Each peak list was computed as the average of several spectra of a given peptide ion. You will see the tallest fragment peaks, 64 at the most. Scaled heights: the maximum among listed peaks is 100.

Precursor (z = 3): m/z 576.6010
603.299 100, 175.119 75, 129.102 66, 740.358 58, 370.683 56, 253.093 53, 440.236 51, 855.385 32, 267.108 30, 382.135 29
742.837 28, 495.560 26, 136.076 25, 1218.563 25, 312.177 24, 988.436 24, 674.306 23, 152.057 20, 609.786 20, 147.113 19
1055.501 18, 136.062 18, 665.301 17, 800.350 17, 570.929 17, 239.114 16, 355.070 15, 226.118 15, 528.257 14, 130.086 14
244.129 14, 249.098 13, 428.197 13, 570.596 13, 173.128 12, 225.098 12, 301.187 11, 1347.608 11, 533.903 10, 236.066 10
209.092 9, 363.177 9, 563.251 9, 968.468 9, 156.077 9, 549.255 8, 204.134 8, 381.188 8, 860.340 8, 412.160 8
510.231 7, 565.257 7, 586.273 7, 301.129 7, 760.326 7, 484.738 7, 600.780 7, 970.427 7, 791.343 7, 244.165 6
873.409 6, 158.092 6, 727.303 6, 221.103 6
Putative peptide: KDHEYSLDHYQHR, confident
Modifications: none
Formula: C75H106N24O24
Matched intensity: 79%
Cleavages seen: 12 of 12
Protein: Protease 2 (ptrB, P24555)
Stretches of unproven order: none
Explained peaks: 175.119: y1; 312.177: y2; 440.236: y3; 603.299: y4; 740.358: y5; 370.683: y5++; 855.385: y6; 428.197: y6++; 968.468: y7; 484.738: y7++; 1055.501: y8; 528.257: y8++; 1218.563: y9; 609.786: y9++; 1347.608: y10; 674.306: y10++; 742.837: y11++; 495.560: y11+++; 800.350: y12++; 533.903: y12+++; 244.129: b2; 381.188: b3; 510.231: b4; 760.326: b6; 873.409: b7; 988.436: b8; 563.251: b9++; 158.092: y1-NH3; 586.273: y4-NH3; 600.780: y9-H2O++; 665.301: y10-H2O++; 791.343: y12-H2O++; 226.118: b2-H2O; 363.177: b3-H2O; 970.427: b8-H2O; 570.596: parent-H2O+++; 570.929: parent-NH3+++; 225.098: internal DH-CO; 239.114: internal HE-CO; 249.098: internal HE-H2O; 253.093: internal DH; 267.108: internal HE; 301.129: internal HY; 382.135: internal DHE; 136.076: imm(Y)

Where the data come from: Species: Escherichia coli. Dissociation method: HCD.